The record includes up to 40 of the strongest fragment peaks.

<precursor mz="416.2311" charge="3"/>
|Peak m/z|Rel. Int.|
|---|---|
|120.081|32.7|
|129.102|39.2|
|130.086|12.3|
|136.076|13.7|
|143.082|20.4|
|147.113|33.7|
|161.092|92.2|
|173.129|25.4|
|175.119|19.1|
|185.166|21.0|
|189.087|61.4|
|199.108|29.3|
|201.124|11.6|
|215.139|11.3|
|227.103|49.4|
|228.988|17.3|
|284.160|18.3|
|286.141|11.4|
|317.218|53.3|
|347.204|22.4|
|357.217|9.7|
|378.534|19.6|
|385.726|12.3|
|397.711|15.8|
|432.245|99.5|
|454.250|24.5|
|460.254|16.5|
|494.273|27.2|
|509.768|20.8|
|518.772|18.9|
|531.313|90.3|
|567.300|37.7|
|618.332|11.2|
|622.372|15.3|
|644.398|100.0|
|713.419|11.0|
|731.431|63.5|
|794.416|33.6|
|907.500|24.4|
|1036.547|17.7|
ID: IPEIGDKFATR 99%
Modified residues: none | Elemental formula: C56H91N15O17 | Monoisotopic mass: 1245.6717 Da | Error: -0.2 ppm | Matched intensity: 27% | Neutral mass: 1245.671 Da
Peak assignments: immonium F (120.081), y1 (175.119), internal IGD (286.141), y3 (347.204), y10^3 (378.534), y7^2 (397.711), y8^2 (454.250), y4 (494.273), y9-H2O^2 (509.768), y9^2 (518.772), y10^2 (567.300), y5 (622.372), y7 (794.416), y8 (907.500), y9 (1036.547)

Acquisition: The sample: organism: Metallosphaera javensis and Candidatus Micrarchaeota ARM-1; material: whole cells; treatment: co-culture with symbiont ARM-1. Digestion protease: trypsin. The peptide ions were fragmented by HCD; the mass spectrometer was Orbitrap Exploris 480.